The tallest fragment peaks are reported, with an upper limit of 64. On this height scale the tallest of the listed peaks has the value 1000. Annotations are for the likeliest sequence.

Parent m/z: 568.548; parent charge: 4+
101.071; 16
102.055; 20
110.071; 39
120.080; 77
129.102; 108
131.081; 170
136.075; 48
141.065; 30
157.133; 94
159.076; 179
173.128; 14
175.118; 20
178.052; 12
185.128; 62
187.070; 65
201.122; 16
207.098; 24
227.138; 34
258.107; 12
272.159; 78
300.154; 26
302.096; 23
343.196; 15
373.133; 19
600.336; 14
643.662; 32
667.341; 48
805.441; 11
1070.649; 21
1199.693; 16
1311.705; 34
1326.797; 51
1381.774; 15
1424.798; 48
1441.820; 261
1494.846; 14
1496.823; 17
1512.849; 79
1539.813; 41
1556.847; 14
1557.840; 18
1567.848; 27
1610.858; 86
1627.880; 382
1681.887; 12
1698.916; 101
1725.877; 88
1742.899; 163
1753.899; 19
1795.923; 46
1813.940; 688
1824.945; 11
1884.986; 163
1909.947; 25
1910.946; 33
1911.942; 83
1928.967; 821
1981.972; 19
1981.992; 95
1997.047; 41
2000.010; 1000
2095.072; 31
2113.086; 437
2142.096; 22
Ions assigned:
m/z 1070.649: y8
m/z 1199.693: y9 +E
m/z 1441.820: y11 +LE
m/z 1556.847: y12 +D
m/z 1627.880: y13 +A
m/z 1742.899: y14 +D
m/z 1813.940: y15 +A
m/z 1928.967: y16 +D
m/z 643.662: y16^3
m/z 2000.010: y17 +A
m/z 667.341: y17^3
m/z 2113.086: y18 +L
m/z 159.076: b2 +SA
m/z 272.159: b3 +L
m/z 343.196: b4 +A
m/z 1311.705: y10-NH3
m/z 1424.798: y11-NH3
m/z 1539.813: y12-NH3
m/z 1610.858: y13-NH3
m/z 805.441: y13-H2O^2
m/z 1725.877: y14-NH3
m/z 1795.923: y15-H2O
m/z 1910.946: y16-H2O
m/z 1911.942: y16-NH3
m/z 2095.072: y18-H2O
m/z 141.065: b2-H2O
m/z 131.081: a2
m/z 157.133: AL-CO internal
m/z 185.128: AL internal
m/z 187.070: AD internal
m/z 258.107: ADA internal
m/z 300.154: LAD internal
m/z 302.096: DAD internal
m/z 373.133: ADAD internal
m/z 102.055: Imm-E
m/z 1557.840: y12 13C
Best candidate: SALADADADLEERLKNLRRD 0.99
Formula: C93H159N31O35; Theoretical neutral mass: 2270.1615 Da; Bond coverage: 10 of 19; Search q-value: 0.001; Neutral mass: 2270.163 Da

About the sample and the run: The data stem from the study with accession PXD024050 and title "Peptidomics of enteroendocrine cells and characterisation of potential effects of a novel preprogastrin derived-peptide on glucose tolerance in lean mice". This one is from Mus musculus. Peptides analyzed as is, no protease digest. The mass spectrometer was Q Exactive.